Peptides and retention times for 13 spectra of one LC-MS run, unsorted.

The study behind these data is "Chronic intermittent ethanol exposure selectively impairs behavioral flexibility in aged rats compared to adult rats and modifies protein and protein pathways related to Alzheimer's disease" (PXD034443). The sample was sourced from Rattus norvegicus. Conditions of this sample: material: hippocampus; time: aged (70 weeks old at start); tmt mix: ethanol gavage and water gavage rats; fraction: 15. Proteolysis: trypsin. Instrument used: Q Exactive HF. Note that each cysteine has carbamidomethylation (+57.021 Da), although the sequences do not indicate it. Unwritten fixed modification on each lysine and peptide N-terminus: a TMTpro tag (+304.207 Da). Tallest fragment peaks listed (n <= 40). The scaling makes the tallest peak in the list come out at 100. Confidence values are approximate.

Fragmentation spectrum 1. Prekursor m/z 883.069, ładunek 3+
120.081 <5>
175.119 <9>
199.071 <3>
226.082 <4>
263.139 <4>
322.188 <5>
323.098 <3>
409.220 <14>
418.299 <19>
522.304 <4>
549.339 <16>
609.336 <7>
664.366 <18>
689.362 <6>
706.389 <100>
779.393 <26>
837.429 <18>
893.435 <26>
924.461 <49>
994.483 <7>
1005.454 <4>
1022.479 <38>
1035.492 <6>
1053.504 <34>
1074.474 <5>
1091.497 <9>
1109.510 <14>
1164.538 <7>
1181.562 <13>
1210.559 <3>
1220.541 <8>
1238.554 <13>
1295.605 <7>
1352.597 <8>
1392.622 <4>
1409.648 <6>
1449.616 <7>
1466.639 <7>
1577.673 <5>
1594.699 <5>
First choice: LMDDNESENNQESMPSLSFR - 99%
Ions assigned: imm F at 120.081; y1 at 175.119; y2 at 322.188; y3 at 409.220; b1 at 418.299; y4 at 522.304; b2 at 549.339; y5 at 609.336; b3 at 664.366; y6-NH3 at 689.362; y6 at 706.389; b4 at 779.393; y7 at 837.429; b5 at 893.435; y8 at 924.461; a6 at 994.483; b6-NH3 at 1005.454; b6 at 1022.479; y9-H2O at 1035.492; y9 at 1053.504; b7-H2O at 1091.497; b7 at 1109.510; y10-NH3 at 1164.538; y10 at 1181.562; a8 at 1210.559; b8-H2O at 1220.541; b8 at 1238.554; y11 at 1295.605; b9 at 1352.597; y12-NH3 at 1392.622; y12 at 1409.648; b10-NH3 at 1449.616; b10 at 1466.639; b11-NH3 at 1577.673; b11 at 1594.699
Retention time: 77.3 min

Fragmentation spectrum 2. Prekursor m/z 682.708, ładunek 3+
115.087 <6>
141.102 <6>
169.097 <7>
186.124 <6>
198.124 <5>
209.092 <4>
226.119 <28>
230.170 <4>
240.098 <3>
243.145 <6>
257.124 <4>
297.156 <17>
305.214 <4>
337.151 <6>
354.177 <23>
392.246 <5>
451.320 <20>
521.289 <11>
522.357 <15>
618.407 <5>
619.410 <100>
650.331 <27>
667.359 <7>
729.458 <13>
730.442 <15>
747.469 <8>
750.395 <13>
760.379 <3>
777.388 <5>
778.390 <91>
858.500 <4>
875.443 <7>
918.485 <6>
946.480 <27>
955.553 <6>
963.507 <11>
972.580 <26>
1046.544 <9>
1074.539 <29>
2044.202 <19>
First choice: SEEQPAQPQQPAK - 99%
Ions assigned: int PA-CO at 141.102; int PA at 169.097; int QP-CO at 198.124; int QP at 226.119; int QQ at 257.124; int QPA at 297.156; intact tag at 305.214; int QPQ at 354.177; b1 at 392.246; y1 at 451.320; b2 at 521.289; y2 at 522.357; y3 at 619.410; b3 at 650.331; y4-H2O at 729.458; y4-NH3 at 730.442; y4 at 747.469; a4 at 750.395; b4-H2O at 760.379; b4 at 778.390; y5-NH3 at 858.500; b5 at 875.443; a6 at 918.485; b6 at 946.480; y6-NH3 at 955.553; y6 at 972.580; a7 at 1046.544; b7 at 1074.539
Retention time: 32.2 min

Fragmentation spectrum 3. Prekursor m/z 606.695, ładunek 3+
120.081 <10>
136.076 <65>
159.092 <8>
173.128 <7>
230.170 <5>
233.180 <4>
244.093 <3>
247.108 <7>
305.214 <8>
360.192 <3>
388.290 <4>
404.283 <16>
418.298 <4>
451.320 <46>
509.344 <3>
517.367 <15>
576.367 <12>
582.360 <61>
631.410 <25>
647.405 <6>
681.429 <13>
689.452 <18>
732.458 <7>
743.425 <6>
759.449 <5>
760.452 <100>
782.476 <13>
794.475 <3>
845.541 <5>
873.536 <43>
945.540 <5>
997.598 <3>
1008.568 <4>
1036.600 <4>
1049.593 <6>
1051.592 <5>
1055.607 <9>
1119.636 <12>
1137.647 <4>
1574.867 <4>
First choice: VLNELYTVMK - 99%
Ions assigned: imm Y at 136.076; int NE at 244.093; intact tag at 305.214; b1 at 404.283; y1 at 451.320; b2 at 517.367; y2 at 582.360; b3 at 631.410; y3 at 681.429; a4 at 732.458; b4-NH3 at 743.425; b4 at 760.452; y4 at 782.476; a5 at 845.541; b5 at 873.536; y5 at 945.540; b6 at 1036.600; b7-H2O at 1119.636; b7 at 1137.647
Retention time: 92.1 min

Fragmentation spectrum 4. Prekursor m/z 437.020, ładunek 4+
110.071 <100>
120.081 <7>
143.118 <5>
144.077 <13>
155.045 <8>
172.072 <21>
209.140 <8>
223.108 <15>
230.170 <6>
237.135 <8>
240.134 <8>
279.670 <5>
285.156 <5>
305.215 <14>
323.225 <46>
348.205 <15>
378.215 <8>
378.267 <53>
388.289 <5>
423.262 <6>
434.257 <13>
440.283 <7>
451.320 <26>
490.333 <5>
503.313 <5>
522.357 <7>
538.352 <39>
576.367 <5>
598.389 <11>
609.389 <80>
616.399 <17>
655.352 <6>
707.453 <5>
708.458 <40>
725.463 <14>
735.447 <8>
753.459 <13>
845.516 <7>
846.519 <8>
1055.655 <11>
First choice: NGITPLHVASK - 99%
Ions assigned: imm H at 110.071; int HV-CO at 209.140; int HV at 237.135; intact tag at 305.215; int PLH at 348.205; y5(2+) at 423.262; y1 at 451.320; y2 at 538.352; y3 at 609.389; y4 at 708.458; y5 at 845.516; y7 at 1055.655
Retention time: 35.5 min

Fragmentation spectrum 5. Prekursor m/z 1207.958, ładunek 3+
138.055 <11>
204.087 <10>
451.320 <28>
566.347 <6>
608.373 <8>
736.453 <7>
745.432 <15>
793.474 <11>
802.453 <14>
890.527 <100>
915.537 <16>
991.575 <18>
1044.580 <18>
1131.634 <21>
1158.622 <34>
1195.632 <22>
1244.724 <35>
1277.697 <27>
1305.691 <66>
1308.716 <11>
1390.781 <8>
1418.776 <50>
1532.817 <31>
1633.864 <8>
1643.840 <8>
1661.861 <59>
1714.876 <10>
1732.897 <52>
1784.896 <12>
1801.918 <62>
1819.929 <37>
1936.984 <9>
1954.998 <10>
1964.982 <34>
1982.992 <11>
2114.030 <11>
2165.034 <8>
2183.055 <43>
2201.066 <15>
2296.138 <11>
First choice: GVFHGIENFINEASYMSILGM[+15.9949]TPGLGDK - 99%
Ions assigned: y1 at 451.320; y2 at 566.347; b3 at 608.373; y4 at 736.453; b4 at 745.432; y5 at 793.474; b5 at 802.453; y6 at 890.527; b6 at 915.537; y7 at 991.575; b7 at 1044.580; y9-CH4SO at 1131.634; b8 at 1158.622; y9 at 1195.632; y10-CH4SO at 1244.724; a9 at 1277.697; b9 at 1305.691; y10 at 1308.716; a10 at 1390.781; b10 at 1418.776; b11 at 1532.817; a12 at 1633.864; b12-H2O at 1643.840; b12 at 1661.861; b13-H2O at 1714.876; b13 at 1732.897; b14-H2O at 1801.918; b14 at 1819.929; a15 at 1954.998; b15-H2O at 1964.982; b15 at 1982.992; b16 at 2114.030; b17-H2O at 2183.055; b17 at 2201.066; b18-H2O at 2296.138
Retention time: 101.8 min

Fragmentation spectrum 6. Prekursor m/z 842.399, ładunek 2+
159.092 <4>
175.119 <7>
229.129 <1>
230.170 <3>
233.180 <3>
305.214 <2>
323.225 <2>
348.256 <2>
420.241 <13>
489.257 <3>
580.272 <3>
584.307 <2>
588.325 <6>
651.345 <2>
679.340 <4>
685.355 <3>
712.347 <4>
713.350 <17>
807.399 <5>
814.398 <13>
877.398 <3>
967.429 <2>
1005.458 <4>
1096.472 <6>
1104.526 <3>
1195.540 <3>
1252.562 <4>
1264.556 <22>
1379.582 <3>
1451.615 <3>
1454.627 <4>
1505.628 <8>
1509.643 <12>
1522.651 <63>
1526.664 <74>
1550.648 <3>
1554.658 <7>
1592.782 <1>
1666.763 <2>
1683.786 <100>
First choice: DCVQCEVGWAR - 99%
Ions assigned: imm W at 159.092; y1 at 175.119; y2-NH3 at 229.129; intact tag at 305.214; b1 at 420.241; y4 at 489.257; b2 at 580.272; y5 at 588.325; a3 at 651.345; b3 at 679.340; b4 at 807.399; y7 at 877.398; b5 at 967.429; y8 at 1005.458; b6 at 1096.472; y9 at 1104.526; b7 at 1195.540; b8 at 1252.562; y10 at 1264.556; p at 1683.786
Retention time: 49.8 min

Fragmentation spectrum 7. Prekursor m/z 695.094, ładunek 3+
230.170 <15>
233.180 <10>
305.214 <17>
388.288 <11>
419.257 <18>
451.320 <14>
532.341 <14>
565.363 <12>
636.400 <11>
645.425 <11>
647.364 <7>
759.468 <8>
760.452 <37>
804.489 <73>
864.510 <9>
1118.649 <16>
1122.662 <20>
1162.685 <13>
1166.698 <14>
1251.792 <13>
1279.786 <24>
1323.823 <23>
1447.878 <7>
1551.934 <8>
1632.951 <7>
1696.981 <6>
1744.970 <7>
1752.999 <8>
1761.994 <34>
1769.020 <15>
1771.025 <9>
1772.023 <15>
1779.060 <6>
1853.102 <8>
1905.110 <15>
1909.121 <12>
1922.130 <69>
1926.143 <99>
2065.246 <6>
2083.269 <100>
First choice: NILDSKPAANK - 99%
Ions assigned: intact tag at 305.214; b1 at 419.257; y1 at 451.320; b2 at 532.341; y2 at 565.363; y3 at 636.400; b3 at 645.425; b4 at 760.452; y5 at 804.489; a6 at 1251.792; b6 at 1279.786; y7 at 1323.823; b8 at 1447.878; y9 at 1551.934; b10 at 1632.951; p at 2083.269
Retention time: 49.5 min

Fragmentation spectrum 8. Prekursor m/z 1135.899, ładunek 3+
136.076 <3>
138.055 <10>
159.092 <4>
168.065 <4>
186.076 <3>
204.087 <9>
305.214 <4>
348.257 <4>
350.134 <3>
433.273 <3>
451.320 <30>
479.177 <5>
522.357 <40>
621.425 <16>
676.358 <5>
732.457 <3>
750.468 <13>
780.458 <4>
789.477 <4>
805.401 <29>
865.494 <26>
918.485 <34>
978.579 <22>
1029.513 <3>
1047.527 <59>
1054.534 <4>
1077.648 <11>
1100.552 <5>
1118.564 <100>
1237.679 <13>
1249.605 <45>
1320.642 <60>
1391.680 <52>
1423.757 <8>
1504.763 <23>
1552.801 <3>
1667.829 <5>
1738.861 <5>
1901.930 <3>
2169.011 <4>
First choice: QNEEIEAMAAIYGEEWCVIDEVAK - 99%
Ions assigned: imm Y at 136.076; imm W at 159.092; intact tag at 305.214; int YGE at 350.134; b1 at 433.273; y1 at 451.320; int YGEE at 479.177; y2 at 522.357; y3 at 621.425; b3 at 676.358; y4-H2O at 732.457; y4 at 750.468; b4 at 805.401; y5 at 865.494; b5 at 918.485; y6 at 978.579; b6-H2O at 1029.513; b6 at 1047.527; y7 at 1077.648; b7-H2O at 1100.552; b7 at 1118.564; y8 at 1237.679; b8 at 1249.605; b9 at 1320.642; b10 at 1391.680; y9 at 1423.757; b11 at 1504.763; y10 at 1552.801; b12 at 1667.829; y12 at 1738.861; y13 at 1901.930; b16 at 2169.011
Retention time: 104.7 min

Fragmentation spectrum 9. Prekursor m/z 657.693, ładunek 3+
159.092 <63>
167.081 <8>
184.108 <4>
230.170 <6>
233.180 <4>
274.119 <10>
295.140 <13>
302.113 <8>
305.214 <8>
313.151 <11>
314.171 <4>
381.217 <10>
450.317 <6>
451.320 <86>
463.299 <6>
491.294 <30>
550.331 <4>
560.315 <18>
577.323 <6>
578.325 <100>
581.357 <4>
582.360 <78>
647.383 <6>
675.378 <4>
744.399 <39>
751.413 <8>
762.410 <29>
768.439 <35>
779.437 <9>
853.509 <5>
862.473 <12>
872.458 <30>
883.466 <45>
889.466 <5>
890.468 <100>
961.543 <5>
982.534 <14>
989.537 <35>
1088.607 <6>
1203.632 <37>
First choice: WSPSQVVDWMK - 99%
Ions assigned: imm W at 159.092; int DW-CO at 274.119; int PSQ-H2O at 295.140; int DW at 302.113; intact tag at 305.214; int PSQ at 313.151; int VVD at 314.171; y1 at 451.320; a1 at 463.299; b1 at 491.294; a2 at 550.331; b2-H2O at 560.315; b2 at 578.325; y2 at 582.360; a3 at 647.383; b3 at 675.378; b4-H2O at 744.399; y3-NH3 at 751.413; b4 at 762.410; y3 at 768.439; a5 at 862.473; b5-H2O at 872.458; y4 at 883.466; b5 at 890.468; a6 at 961.543; y5 at 982.534; b6 at 989.537; b7 at 1088.607; b8 at 1203.632
Retention time: 90.2 min

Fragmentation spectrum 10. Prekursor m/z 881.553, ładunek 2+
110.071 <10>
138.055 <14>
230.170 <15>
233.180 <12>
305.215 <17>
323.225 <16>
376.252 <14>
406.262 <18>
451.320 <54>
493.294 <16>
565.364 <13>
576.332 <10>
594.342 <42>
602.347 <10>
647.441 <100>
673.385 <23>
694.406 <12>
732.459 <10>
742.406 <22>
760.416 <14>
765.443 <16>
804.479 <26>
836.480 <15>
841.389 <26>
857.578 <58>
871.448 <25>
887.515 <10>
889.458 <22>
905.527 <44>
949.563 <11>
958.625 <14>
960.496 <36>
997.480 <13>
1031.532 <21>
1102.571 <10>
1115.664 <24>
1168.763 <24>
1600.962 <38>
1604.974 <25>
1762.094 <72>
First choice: TSTPLTPLPVK - 99%
Ions assigned: intact tag at 305.215; b1 at 406.262; y1 at 451.320; b2 at 493.294; b3-H2O at 576.332; b3 at 594.342; y3 at 647.441; b4-H2O at 673.385; b5 at 804.479; y5 at 857.578; b6-H2O at 887.515; b6 at 905.527; y6 at 958.625; b8 at 1115.664; y8 at 1168.763; p at 1762.094
Retention time: 71.1 min

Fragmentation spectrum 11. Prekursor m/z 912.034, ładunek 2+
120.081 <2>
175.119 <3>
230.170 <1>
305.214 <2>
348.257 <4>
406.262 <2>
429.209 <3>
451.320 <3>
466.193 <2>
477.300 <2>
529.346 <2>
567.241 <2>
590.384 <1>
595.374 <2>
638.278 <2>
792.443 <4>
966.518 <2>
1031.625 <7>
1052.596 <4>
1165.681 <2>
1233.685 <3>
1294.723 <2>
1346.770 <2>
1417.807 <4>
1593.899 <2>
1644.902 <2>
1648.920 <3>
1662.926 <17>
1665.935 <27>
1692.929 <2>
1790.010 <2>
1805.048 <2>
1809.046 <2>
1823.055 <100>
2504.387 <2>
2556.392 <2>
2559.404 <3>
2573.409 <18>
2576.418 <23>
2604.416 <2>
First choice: TALSDLFLEQLLR - 99%
Ions assigned: imm F at 120.081; y1 at 175.119; intact tag at 305.214; b1 at 406.262; b2 at 477.300; y4 at 529.346; b3 at 590.384; b5 at 792.443; y8 at 1031.625; b7 at 1052.596; b8 at 1165.681; y10 at 1233.685; b9 at 1294.723; y11 at 1346.770; y12 at 1417.807; p at 1823.055
Retention time: 103.2 min

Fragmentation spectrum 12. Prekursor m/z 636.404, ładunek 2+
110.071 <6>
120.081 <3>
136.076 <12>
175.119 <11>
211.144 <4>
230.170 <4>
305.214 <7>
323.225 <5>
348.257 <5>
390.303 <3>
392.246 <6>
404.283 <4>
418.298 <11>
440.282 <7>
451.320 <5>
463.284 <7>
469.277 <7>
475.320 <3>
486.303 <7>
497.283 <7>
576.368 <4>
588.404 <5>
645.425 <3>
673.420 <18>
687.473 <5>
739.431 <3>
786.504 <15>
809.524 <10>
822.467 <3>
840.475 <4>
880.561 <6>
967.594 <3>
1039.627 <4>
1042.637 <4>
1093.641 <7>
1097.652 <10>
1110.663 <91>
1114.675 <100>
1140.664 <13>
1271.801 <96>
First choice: SAPLLPLTR - 99%
Ions assigned: y1 at 175.119; intact tag at 305.214; b1 at 392.246; b2 at 463.284; y4-NH3 at 469.277; y4 at 486.303; a4 at 645.425; b4 at 673.420; b5 at 786.504; y7 at 809.524; y8 at 880.561; p at 1271.801
Retention time: 66.8 min

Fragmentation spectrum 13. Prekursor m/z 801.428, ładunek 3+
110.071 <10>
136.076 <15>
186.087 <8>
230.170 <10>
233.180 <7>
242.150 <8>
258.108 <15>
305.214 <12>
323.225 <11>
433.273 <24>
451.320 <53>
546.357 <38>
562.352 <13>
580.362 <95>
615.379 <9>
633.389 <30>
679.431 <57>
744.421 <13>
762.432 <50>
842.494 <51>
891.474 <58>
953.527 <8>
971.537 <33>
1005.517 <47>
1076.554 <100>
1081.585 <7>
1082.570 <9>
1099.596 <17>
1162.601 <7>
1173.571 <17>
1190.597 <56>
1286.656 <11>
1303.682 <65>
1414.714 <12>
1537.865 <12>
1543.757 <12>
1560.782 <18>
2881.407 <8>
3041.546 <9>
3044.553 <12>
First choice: QLSEENANLQEYVEK - 99%
Ions assigned: imm Y at 136.076; int NA at 186.087; int LQ at 242.150; int QE at 258.108; intact tag at 305.214; b1 at 433.273; y1 at 451.320; b2 at 546.357; y2-H2O at 562.352; y2 at 580.362; b3-H2O at 615.379; b3 at 633.389; y3 at 679.431; b4-H2O at 744.421; b4 at 762.432; y4 at 842.494; b5 at 891.474; y5-H2O at 953.527; y5 at 971.537; b6 at 1005.517; b7 at 1076.554; y6-H2O at 1081.585; y6-NH3 at 1082.570; y6 at 1099.596; a8 at 1162.601; b8-NH3 at 1173.571; b8 at 1190.597; b9-NH3 at 1286.656; b9 at 1303.682; b10-NH3 at 1414.714; b11-NH3 at 1543.757; b11 at 1560.782
Retention time: 67.9 min